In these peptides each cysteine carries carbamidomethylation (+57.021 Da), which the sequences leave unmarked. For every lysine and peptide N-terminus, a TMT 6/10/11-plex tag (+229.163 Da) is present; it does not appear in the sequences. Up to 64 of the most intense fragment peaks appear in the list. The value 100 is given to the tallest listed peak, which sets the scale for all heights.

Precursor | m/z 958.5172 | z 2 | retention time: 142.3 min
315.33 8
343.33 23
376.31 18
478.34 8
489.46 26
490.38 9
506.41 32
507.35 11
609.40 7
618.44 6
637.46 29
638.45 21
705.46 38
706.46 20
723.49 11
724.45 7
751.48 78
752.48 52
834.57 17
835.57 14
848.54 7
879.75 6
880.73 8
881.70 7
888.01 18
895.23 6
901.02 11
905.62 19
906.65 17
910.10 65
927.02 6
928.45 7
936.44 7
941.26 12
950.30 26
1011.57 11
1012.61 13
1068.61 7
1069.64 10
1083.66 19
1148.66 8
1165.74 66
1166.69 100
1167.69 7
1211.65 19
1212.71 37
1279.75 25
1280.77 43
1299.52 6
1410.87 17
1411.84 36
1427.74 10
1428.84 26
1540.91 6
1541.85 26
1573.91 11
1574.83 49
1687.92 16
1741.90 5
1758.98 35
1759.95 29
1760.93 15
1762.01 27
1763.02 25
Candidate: LYMNPYAESELK
Estimated confidence: firm, 99%
Monoisotopic mass: 1915.0167 Da
Matched intensity: 43%
Bond coverage: 11 of 11
From protein: Intermembrane lipid transfer protein VPS13C (VPS13C, Q709C8)
Neutral mass: 1915.020 Da
Stretches of unproven order: none
Peak assignments: a1 (315.33); b1 (343.33); y1 (376.31); a2 (478.34); y2 (489.46); y2 M+1 (490.38); b2 (506.41); b2 M+1 (507.35); a3 (609.40); y3 (618.44); b3 (637.46); y4 (705.46); y4 M+1 (706.46); a4 (723.49); b4 (751.48); y5 (834.57); b5 (848.54); y6 (905.62); b6 (1011.57); y7 (1068.61); y8-NH3 (1148.66); y8 (1165.74); b8 (1211.65); y9 (1279.75); b9-H2O (1280.77); y10 (1410.87); b10 (1427.74); b11 (1540.91); y11 (1573.91)

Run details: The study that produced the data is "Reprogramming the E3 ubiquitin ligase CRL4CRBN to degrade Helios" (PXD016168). The biological source of the sample is Homo sapiens. Urea lysis, reduction/alkylation, methanol/chloroform precipitation, LysC/trypsin digestion, TMT 11-plex labelling, high-pH reversed-phase fractionation into 24 pooled fractions; nanoLC 190 min gradient on Orbitrap Fusion Lumos. Recorded for this sample: run type: fraction series; strain: Jurkat; material: cells; health: T-cell acute lymphoblastic leukemia cell line; time: 4 hours; tmt channels: vehicle (DMSO) x3, ALV1 1 µM, ALV2 1 µM; fraction: 17. For digestion, trypsin was used. MS2 spectra: CID, acquired on Orbitrap Fusion Lumos. Fragments were measured at unit resolution, so match them within 0.5 m/z.